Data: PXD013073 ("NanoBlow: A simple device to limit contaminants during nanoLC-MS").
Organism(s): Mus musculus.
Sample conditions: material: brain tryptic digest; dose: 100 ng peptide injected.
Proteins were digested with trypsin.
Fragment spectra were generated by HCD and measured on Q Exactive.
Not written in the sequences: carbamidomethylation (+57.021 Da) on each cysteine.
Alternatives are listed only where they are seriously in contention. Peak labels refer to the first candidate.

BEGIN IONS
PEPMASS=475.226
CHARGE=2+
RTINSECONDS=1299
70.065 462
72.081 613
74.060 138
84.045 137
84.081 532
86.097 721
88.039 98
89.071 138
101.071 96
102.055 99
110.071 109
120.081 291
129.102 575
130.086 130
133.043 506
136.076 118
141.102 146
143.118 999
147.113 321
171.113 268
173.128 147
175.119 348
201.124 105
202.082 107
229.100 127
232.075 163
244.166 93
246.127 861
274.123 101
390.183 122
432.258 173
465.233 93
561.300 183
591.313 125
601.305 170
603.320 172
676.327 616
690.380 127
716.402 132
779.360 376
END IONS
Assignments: y1 +K 147.113, y5 561.300, y6 +D 676.327, b2 +CL 274.123, y1-18 129.102, y1-17 130.086, a1 133.043, a2 246.127, Imm-V 72.081, Imm-K-17 84.081, Imm-L/I 86.097, Imm-D 88.039
Putative peptide: CLDVSNNK (high)
Elemental formula: C37H64N12O15S; Theoretical neutral mass: 948.4335 Da; Explained intensity: 49%; Bond coverage: 3 of 7; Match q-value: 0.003; Source protein: NALP-beta (Nlrp4d, Q66X24); Stretches of unproven order: C1-L2, V4-N7